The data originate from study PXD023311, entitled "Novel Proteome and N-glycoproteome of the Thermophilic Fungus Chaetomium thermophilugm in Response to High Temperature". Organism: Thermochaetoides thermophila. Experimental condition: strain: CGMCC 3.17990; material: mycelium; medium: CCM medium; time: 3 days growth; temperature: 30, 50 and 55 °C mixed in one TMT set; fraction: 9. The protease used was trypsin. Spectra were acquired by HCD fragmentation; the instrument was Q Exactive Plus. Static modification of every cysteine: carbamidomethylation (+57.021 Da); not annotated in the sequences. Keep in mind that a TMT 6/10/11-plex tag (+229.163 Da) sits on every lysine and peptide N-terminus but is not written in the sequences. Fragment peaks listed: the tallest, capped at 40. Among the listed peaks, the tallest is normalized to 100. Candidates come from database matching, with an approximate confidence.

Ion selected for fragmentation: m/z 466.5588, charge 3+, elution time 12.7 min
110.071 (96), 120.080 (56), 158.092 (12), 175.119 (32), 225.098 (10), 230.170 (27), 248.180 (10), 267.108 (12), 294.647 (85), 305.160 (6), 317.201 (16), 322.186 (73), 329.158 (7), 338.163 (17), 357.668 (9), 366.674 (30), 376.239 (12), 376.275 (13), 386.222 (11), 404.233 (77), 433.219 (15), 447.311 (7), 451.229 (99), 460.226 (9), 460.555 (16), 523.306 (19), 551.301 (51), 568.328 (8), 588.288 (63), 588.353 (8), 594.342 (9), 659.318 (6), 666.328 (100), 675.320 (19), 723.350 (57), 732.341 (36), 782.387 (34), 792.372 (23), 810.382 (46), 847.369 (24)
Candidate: SSFDGSHEFR
How sure: secure, 99%
Modifications: only the fixed ones | Error: -2.0 ppm | Bond coverage: 9 of 9 | Protein match: WSC domain-containing protein (CTHT_0037010, G0S7P0) | Protein positions: 155-164 | Observed mass: 1396.655 Da | Order taken from the database: none
Assigned peaks: b4 = 666.328, y3 = 451.229, immonium H = 110.071, y4++ = 294.647, b2 = 404.233, y2 = 322.186, y4 = 588.288, b5 = 723.350, immonium F = 120.080, b3 = 551.301, b6 = 810.382, y6 = 732.341, a6 = 782.387, y1 = 175.119, y6++ = 366.674, tag ion = 230.170, y7 = 847.369, b6-H2O = 792.372, a3 = 523.306, y5 = 675.320, y5++ = 338.163, parent-H2O+++ = 460.555, b1 = 317.201, y3-H2O = 433.219, a2 = 376.239, internal-HE = 267.108, y1-NH3 = 158.092, b2-H2O = 386.222, internal-SH = 225.098, y6-H2O++ = 357.668, y5-H2O++ = 329.158, y2-NH3 = 305.160